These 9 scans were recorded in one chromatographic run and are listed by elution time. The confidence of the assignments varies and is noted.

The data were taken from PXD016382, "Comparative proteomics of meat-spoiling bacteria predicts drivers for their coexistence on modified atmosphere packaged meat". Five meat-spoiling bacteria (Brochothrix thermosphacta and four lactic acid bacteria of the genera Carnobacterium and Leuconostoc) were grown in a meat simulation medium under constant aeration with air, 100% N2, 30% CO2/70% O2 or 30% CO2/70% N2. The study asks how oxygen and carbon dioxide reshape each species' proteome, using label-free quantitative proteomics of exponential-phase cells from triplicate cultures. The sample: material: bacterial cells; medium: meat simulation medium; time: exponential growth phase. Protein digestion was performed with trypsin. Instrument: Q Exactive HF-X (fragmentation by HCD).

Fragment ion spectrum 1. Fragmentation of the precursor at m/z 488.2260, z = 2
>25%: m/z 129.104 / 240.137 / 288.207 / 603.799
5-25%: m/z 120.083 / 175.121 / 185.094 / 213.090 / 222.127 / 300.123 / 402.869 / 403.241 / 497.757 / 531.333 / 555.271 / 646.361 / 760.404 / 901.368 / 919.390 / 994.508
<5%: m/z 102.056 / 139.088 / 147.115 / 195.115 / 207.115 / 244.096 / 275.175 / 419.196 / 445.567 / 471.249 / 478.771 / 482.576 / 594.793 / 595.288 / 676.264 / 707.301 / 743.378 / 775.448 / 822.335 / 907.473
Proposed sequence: unidentified

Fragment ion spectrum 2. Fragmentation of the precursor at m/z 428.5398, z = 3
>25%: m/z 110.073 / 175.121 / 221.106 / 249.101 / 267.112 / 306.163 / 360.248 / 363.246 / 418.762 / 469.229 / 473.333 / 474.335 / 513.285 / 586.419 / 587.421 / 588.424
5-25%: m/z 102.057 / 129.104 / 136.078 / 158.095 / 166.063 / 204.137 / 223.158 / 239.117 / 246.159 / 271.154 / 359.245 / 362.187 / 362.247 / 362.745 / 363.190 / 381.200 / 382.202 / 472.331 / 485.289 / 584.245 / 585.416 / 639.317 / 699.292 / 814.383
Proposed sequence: GGRIEADDYMR at M+1 (confidence 0.99)
Theoretical neutral mass: 1281.5772 Da
Backbone bonds with an ion: 6 of 10
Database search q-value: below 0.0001
Fragment annotation: y1 at 175.12, y2 at 306.16, y3 at 469.23, y5 at 699.29, b3 at 271.15, b5 at 513.29, b8 at 814.38, y1-NH3 at 158.10, a5 at 485.29, imm E at 102.06, imm Y at 136.08

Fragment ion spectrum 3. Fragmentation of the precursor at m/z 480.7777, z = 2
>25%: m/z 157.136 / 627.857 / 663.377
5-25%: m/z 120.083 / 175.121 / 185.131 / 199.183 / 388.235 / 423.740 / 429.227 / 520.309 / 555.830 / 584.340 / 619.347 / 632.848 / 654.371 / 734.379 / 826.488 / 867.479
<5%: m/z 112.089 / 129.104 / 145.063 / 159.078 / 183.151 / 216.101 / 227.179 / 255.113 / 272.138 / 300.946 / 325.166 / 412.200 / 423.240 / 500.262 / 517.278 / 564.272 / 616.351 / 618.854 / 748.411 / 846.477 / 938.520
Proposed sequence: unidentified

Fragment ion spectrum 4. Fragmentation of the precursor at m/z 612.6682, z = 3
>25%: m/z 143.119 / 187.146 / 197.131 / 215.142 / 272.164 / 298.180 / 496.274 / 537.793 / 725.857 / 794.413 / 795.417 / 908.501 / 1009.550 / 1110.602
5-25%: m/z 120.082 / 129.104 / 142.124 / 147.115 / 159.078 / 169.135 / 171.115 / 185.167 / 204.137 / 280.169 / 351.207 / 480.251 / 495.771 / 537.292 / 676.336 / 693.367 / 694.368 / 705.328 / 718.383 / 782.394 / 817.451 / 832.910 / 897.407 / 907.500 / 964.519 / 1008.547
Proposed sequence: TGLIVSGDQFVQDEAKK at M+1 (confidence 0.99)
Theoretical neutral mass: 1833.9472 Da
Backbone bonds with an ion: 7 of 16
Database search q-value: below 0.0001
Species: Leuconostoc gelidum
Fragment annotation: y1 at 147.12, y6 at 718.38, y7 at 817.45, y8 at 964.52, y12²⁺ at 676.34, b2 at 159.08, b3 at 272.16, y1-H2O at 129.10, y9-H2O²⁺ at 537.79, imm F at 120.08

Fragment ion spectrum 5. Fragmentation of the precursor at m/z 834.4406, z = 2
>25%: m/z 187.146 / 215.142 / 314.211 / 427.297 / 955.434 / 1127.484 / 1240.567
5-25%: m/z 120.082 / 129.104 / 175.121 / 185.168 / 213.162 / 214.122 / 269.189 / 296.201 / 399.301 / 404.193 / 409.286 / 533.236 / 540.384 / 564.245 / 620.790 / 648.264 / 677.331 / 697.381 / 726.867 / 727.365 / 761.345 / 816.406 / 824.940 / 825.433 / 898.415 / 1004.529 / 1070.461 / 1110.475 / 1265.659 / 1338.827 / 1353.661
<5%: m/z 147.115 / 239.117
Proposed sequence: TLVLIGN[Deamidated]GHIDENDR at M+1 (confidence 0.90)
Theoretical neutral mass: 1665.8322 Da
Backbone bonds with an ion: 12 of 14
Fragment annotation: y1 at 175.12, y3 at 404.19, y4 at 533.24, y5 at 648.26, y6 at 761.35, y7 at 898.42, y8 at 955.43, y9 at 1070.46, y10 at 1127.48, y10²⁺ at 564.25, y11 at 1240.57, y11²⁺ at 620.79, y12 at 1353.66, y12²⁺ at 677.33, y13²⁺ at 726.87, b2 at 215.14, b3 at 314.21, b4 at 427.30, b5 at 540.38, b3-H2O at 296.20, b4-H2O at 409.29, a2 at 187.15, a4 at 399.30, int(LV-CO) at 185.17, int(LV) at 213.16, y13²⁺ M+1 at 727.37

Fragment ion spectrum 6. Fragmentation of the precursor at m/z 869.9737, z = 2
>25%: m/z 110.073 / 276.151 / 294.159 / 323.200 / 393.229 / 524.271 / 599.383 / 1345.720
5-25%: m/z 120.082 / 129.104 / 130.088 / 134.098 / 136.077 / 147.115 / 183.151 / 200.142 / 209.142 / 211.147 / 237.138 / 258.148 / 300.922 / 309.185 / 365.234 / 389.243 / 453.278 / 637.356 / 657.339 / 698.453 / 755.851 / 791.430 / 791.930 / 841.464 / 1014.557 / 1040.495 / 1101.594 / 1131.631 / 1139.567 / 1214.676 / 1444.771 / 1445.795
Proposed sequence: GVHVMLSNSDVPLIEK at M+1 (confidence 0.99)
Theoretical neutral mass: 1736.9131 Da
Backbone bonds with an ion: 10 of 15
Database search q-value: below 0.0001
Fragment annotation: y1 at 147.12, y3 at 389.24, y5 at 599.38, y6 at 698.45, y9 at 1014.56, y10 at 1101.59, y11 at 1214.68, y12 at 1345.72, y14²⁺ at 791.43, b3 at 294.16, b4 at 393.23, b5 at 524.27, b6 at 637.36, b10 at 1040.50, b11 at 1139.57, y1-NH3 at 130.09, y2-H2O at 258.15, b3-H2O at 276.15, a2 at 129.10, a4 at 365.23, int(PL-CO) at 183.15, int(VH-CO) at 209.14, int(PL) at 211.15, int(VH) at 237.14, int(PLIE) at 453.28, imm H at 110.07, y14²⁺ M+1 at 791.93

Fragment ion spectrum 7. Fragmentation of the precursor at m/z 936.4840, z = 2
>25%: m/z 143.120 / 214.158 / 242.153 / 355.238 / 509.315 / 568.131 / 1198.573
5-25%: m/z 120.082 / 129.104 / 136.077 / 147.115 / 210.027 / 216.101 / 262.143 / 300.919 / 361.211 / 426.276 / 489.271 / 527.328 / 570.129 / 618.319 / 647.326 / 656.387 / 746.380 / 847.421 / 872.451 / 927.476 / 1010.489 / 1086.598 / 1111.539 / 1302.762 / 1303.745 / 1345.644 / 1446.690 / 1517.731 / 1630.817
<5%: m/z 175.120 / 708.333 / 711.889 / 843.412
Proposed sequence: [Carbamidomethyl]-IALATFSTYTQEQVDK (confidence 0.70); anything else (confidence 0.30)
Fragment annotation: y1 at 147.12, y2 at 262.14, y3 at 361.21, y4 at 489.27, y5 at 618.32, y6 at 746.38, y7 at 847.42, y8 at 1010.49, y9 at 1111.54, y10 at 1198.57, y11 at 1345.64, y12 at 1446.69, y13 at 1517.73, y14 at 1630.82, b2 at 242.15, b3 at 355.24, b4 at 426.28, b5 at 527.33, y1-H2O at 129.10, b5-H2O at 509.32, b6-H2O at 656.39, a1 at 143.12, a2 at 214.16, p-H2O²⁺ at 927.48, imm F at 120.08, imm Y at 136.08

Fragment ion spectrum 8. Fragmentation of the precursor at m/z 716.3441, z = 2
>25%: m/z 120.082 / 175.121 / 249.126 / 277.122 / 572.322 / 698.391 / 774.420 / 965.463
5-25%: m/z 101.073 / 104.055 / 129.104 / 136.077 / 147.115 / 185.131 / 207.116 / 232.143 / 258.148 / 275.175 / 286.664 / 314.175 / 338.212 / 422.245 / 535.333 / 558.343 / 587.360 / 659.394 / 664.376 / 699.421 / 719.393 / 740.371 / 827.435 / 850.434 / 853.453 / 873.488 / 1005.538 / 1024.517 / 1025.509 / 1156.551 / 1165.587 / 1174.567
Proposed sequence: FEMNT[Dehydrated]YEIFQK (confidence 0.85); anything else (confidence 0.15)
Theoretical neutral mass: 1430.6540 Da
Precursor error: +13.7 ppm
Backbone bonds with an ion: 8 of 10
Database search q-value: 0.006
Species: Leuconostoc gelidum
Fragment annotation: y1 at 147.12, y2 at 275.18, y3 at 422.25, y4 at 535.33, y5 at 664.38, y6 at 827.44, y8 at 1024.52, b2 at 277.12, y1-H2O at 129.10, y2-NH3 at 258.15, a2 at 249.13, imm Q at 101.07, imm M at 104.06, imm F at 120.08, imm Y at 136.08

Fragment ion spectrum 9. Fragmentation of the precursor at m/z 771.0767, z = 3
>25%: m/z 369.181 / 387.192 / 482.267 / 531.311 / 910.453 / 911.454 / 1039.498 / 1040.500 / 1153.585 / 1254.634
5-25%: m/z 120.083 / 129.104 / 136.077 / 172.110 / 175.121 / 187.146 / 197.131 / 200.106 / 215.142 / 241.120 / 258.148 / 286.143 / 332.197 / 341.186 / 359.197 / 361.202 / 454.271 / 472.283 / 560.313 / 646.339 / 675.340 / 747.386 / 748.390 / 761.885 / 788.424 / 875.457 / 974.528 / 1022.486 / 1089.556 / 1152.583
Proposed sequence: QAIIDKLEYFDVSLDVEANK at M+1 (confidence 0.90)
Theoretical neutral mass: 2309.1791 Da
Backbone bonds with an ion: 8 of 19
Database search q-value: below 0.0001
Species: Leuconostoc gelidum
Fragment annotation: y3 at 332.20, y5 at 560.31, y6 at 675.34, y7 at 788.42, y8 at 875.46, y9 at 974.53, y10 at 1089.56, b2 at 200.11, y1-H2O at 129.10, a2 at 172.11, imm F at 120.08, imm Y at 136.08